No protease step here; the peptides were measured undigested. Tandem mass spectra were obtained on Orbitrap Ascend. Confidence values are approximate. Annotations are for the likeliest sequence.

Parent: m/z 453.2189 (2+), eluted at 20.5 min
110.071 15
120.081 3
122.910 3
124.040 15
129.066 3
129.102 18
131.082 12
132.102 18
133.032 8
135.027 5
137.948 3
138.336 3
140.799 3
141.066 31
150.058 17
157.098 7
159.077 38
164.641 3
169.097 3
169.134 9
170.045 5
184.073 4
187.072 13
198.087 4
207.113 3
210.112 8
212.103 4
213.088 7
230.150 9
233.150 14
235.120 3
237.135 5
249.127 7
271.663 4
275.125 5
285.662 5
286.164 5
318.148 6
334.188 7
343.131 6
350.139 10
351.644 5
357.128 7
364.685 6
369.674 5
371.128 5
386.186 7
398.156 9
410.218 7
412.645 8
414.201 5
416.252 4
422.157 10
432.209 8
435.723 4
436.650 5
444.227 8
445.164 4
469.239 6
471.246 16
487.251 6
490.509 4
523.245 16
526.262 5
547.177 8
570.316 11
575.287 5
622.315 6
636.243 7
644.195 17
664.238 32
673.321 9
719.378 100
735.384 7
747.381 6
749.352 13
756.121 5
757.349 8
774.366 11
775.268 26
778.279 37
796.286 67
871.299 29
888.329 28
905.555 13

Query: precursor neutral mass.
Subtract 1.00728 from the m/z and multiply the result by 2: 904.423 Da.

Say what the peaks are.
- 150.058: y1 +M
- 249.127: y2 +V
- 386.186: y3 +H
- 523.245: y4 +H
- 622.315: y5 +V
- 187.072: b2 +GE
- 159.077: a2
- 334.188: internal-PVH
- 471.246: internal-PVHH
- 570.316: internal-PVHHV
- 110.071: immonium H

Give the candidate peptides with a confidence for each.
#1 GEPVHHVM - firm

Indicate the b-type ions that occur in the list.
b2.

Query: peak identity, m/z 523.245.
The ion observed at m/z 523.245 is y4. It represents the last 4 residues (HHVM), charge 1+.

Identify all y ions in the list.
y1, y2, y3, y4 and y5.

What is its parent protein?
Plexin-D1 (PLXND1, Q9Y4D7), residues 516 to 523.